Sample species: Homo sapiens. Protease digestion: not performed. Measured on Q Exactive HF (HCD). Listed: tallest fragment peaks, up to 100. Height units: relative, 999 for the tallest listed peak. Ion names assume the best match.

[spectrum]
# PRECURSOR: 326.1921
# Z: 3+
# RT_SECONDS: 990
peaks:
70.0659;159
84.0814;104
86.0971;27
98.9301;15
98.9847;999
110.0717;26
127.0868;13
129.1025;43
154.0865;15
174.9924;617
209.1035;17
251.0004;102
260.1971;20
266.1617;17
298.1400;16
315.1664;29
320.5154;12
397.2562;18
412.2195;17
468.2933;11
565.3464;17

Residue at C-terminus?
L/I = leucine or isoleucine.

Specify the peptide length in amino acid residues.
Number of residues: 9.

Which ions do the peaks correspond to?
260.1971: y2; 397.2562: y3; 468.2933: y4; 565.3464: y5; 315.1664: b3; 412.2195: b4; 298.1400: b3-NH3; 320.5154: p-NH3^3; 70.0659: imm P; 84.0814: imm K-NH3; 86.0971: imm L/I; 110.0717: imm H

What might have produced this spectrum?
KEGPPAHKL [0.99]